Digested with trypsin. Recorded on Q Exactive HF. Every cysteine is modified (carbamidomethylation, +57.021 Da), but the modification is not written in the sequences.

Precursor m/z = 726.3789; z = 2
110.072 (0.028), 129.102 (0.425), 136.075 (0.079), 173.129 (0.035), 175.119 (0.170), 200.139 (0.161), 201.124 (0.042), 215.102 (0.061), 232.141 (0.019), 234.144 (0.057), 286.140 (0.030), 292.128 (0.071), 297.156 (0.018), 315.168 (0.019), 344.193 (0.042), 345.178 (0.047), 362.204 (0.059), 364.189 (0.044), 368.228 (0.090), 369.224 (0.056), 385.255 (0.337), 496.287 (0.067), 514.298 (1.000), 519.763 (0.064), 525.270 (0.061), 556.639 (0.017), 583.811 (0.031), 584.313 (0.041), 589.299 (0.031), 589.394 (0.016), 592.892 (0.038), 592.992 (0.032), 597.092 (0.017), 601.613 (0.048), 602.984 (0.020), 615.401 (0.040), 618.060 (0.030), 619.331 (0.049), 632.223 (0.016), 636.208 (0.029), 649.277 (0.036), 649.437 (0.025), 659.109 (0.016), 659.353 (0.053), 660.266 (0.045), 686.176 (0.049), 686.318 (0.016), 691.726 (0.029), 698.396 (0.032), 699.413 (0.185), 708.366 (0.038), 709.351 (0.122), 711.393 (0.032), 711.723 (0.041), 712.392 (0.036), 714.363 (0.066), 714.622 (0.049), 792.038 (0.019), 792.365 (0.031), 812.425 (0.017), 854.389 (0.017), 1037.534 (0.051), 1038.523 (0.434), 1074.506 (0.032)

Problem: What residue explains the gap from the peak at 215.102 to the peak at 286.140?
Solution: The distance between the peaks is 71.038, which fits the residue mass of alanine (A), 71.037.

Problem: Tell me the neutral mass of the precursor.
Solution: 1450.743 Da, where the mass equals 2 times (m/z − 1.00728).

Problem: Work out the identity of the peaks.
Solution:
| m/z | ion |
|---|---|
| 175.119 | y1 |
| 369.224 | y3 |
| 584.313 | y5 |
| 812.425 | y7 |
| 1038.523 | y9 |
| 519.763 | y9^2 |
| 583.811 | y10^2 |
| 619.331 | y11^2 |
| 215.102 | b2 |
| 286.140 | b3 |

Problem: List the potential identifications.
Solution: VDAKPEVQ[+0.9840]SQPPR
Match confidence: 0.95

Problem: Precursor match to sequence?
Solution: The calculated value is m/z 726.3781, and the resulting error is +1.1 ppm.

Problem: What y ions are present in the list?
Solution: y1, y3, y5, y7, y9, y10 and y11.

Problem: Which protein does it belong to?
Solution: Ras GTPase-activating protein-binding protein 2 (G3bp2, P97379), residues 278 to 290.

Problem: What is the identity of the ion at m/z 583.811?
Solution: m/z 583.811, ion y10^2, the last 10 residues (KPEVQSQPPR), charge 2+.